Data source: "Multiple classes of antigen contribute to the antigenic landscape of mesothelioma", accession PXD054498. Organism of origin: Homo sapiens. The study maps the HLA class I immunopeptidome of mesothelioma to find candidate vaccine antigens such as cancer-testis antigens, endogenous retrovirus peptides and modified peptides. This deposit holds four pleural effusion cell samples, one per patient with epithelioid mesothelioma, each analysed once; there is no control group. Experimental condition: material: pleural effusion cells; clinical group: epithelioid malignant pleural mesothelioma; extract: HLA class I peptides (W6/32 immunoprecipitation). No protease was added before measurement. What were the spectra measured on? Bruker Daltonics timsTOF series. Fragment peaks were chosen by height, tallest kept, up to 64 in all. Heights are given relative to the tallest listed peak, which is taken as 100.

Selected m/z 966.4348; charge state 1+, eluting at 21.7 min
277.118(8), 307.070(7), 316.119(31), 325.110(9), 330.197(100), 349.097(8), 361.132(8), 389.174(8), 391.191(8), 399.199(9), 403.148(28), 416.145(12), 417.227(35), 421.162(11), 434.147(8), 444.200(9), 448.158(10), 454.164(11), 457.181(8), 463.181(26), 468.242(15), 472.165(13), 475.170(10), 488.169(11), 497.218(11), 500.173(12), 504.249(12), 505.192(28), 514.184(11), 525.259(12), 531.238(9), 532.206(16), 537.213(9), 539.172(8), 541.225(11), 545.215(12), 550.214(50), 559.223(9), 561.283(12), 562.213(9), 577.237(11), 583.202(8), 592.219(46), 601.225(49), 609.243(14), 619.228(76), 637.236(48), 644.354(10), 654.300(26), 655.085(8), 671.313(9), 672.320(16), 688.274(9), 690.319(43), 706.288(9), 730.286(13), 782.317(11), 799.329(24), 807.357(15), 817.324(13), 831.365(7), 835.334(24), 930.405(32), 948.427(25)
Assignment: FEEGSSPTL
Confidence: near certain, 99%
Modified residues: none; Formula: C42H63N9O17; Explained intensity: 44%; Bonds covered: 6 of 8; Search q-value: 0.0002; Taxon: Homo sapiens; Residues the ladder does not order: F1-E2, P7-T8
Fragment assignments:
277.118(8) b2, 307.070(7) none, 316.119(31) none, 325.110(9) none, 330.197(100) y3, 349.097(8) none, 361.132(8) internal-EGSS, 389.174(8) none, 391.191(8) none, 399.199(9) none, 403.148(28) none, 416.145(12) none, 417.227(35) y4, 421.162(11) none, 434.147(8) none, 444.200(9) none, 448.158(10) none, 454.164(11) none, 457.181(8) none, 463.181(26) b4, 468.242(15) none, 472.165(13) none, 475.170(10) none, 488.169(11) none, 497.218(11) none, 500.173(12) none, 504.249(12) y5, 505.192(28) none, 514.184(11) none, 525.259(12) none, 531.238(9) none, 532.206(16) b5-H2O, 537.213(9) none, 539.172(8) none, 541.225(11) none, 545.215(12) none, 550.214(50) b5, 559.223(9) none, 561.283(12) y6, 562.213(9) none, 577.237(11) none, 583.202(8) none, 592.219(46) none, 601.225(49) none, 609.243(14) a6, 619.228(76) b6-H2O, 637.236(48) b6, 644.354(10) none, 654.300(26) none, 655.085(8) none, 671.313(9) none, 672.320(16) y7-H2O, 688.274(9) none, 690.319(43) y7, 706.288(9) none, 730.286(13) none, 782.317(11) none, 799.329(24) none, 807.357(15) none, 817.324(13) b8-H2O, 831.365(7) none, 835.334(24) b8, 930.405(32) none, 948.427(25) precursor-H2O